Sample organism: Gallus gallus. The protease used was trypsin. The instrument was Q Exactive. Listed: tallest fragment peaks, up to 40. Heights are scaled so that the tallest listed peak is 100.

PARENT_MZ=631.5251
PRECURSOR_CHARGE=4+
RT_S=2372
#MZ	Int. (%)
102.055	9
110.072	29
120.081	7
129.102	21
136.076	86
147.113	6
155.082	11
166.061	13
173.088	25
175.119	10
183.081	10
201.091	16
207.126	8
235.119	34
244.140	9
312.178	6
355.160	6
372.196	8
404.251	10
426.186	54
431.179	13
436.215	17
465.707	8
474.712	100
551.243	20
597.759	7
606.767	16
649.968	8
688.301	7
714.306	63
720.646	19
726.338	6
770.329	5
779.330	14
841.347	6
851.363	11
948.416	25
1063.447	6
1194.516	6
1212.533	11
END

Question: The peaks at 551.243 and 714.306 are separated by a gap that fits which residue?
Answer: The separation is 163.063, consistent with tyrosine (Y) at residue mass 163.063.

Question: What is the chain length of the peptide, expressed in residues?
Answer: 21 residues.

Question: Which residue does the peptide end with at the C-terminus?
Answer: Arginine (R)

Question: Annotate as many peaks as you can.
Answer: 474.712 [y(8)²⁺], 136.076 [immonium Y], 714.306 [y(6)], 426.186 [y(7)²⁺], 235.119 [internal PH], 110.072 [immonium H], 948.416 [y(8)], 551.243 [y(5)], 720.646 [y(18)³⁺], 436.215 [y(4)], 779.330 [b(13)-H2O²⁺], 851.363 [y(7)], 175.119 [y(1)], 102.055 [a(1)], 244.140 [y(2)-H2O], 207.126 [internal PH-CO], 465.707 [y(8)-H2O²⁺], 688.301 [y(17)³⁺], 120.081 [immonium F], 1063.447 [y(9)]

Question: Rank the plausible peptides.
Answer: EAYPDHTQFDQKDPHYDSSSR
Certainty: 99%

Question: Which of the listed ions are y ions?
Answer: y1, y4, y5, y6, y7, y8, y9, y17 and y18.